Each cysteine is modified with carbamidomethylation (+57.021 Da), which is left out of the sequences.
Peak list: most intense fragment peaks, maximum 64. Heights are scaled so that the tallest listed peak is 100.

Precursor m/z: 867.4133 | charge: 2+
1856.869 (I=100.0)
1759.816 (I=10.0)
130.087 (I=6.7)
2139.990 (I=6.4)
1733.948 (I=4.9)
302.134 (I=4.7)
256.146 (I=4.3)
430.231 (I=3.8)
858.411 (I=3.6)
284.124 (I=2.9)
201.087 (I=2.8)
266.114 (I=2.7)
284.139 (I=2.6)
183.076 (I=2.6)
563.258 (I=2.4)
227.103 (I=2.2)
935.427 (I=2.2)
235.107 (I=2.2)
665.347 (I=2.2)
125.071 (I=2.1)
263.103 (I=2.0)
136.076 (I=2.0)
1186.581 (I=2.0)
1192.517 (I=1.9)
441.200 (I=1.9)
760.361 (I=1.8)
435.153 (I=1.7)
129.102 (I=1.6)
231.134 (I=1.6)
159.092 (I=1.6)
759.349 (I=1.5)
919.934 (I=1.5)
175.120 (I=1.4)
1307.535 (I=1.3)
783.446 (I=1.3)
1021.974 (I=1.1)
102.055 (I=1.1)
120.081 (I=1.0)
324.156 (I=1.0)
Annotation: 430.231 (y4), 759.349 (y7), 858.411 (y8), 1186.581 (y11), 263.103 (b2), 435.153 (b4), 129.102 (y1-18), 130.087 (y1-17), 235.107 (a2), 102.055 (Imm-E), 120.081 (Imm-F)
Interpretation: DFGDLNTLVDVDPEGK (prob. 0.90)
Formula: C75H116N18O29; Theoretical neutral mass: 1732.8156 Da; Precursor mass error: -2.0 ppm; Intensity explained: 14%; Bonds covered: 6 of 15; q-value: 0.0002; Order not shown by the fragments: D1-F2, G3-D4, N6-L8, D10-D12, P13-K16

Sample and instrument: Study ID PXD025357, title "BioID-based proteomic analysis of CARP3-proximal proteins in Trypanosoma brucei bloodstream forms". Sample species: Trypanosoma brucei. Recorded for this sample: material: cells; time: bloodstream form. Protein cleavage by trypsin. Data were collected on Q Exactive. Charge deconvolution was applied to those fragments whose charge was readable.